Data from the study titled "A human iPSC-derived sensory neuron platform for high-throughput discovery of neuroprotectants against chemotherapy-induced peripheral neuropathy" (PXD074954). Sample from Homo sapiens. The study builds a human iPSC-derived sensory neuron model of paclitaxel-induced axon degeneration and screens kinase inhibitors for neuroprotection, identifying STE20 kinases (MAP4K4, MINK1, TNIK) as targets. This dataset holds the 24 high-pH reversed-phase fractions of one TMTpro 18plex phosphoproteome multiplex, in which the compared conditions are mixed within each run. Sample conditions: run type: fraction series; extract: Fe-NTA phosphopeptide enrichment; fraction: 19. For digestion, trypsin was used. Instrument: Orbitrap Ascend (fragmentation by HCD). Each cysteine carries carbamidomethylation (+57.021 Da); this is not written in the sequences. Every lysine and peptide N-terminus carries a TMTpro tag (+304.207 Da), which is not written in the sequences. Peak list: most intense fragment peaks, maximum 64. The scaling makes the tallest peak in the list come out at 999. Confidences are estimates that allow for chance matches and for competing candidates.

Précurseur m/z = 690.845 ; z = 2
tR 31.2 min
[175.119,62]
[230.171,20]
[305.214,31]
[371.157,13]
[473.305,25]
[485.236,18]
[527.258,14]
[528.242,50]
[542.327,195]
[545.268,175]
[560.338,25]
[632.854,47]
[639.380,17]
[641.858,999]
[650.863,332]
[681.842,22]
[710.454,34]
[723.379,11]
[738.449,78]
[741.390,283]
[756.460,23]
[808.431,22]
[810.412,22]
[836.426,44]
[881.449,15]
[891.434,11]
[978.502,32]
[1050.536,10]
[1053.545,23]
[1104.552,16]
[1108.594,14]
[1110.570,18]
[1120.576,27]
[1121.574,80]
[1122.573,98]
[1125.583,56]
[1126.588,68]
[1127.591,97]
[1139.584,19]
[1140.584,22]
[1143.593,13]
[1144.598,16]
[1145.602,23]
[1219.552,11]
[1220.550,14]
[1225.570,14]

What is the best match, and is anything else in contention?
{"PAS(ph)PVPGSER": "99%"}

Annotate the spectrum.
y_1 175.119; y_5 545.268; y_7 741.390; b_2 473.305; b_5 836.426; y_5-H2O 527.258; y_5-NH3 528.242; y_7-H2O 723.379; y_8-H3PO4 810.412; y_9-H3PO4 881.449; b_3-H3PO4 542.327; b_4-H3PO4 639.380; b_5-H3PO4 738.449; b_9-H3PO4 1108.594; a_5 808.431; prec-H3PO4 2+ 641.858; prec-H2O 2+ 681.842; int PGSE 371.157; intact tag 305.214

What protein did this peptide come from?
GAS2-like protein 1 (GAS2L1, Q99501), residues 304 to 313.

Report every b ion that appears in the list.
b2 and b5.

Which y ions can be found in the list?
y1, y5 and y7.

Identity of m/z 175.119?
What appears at m/z 175.119 is y_1, namely the last residue (R), charge 1+.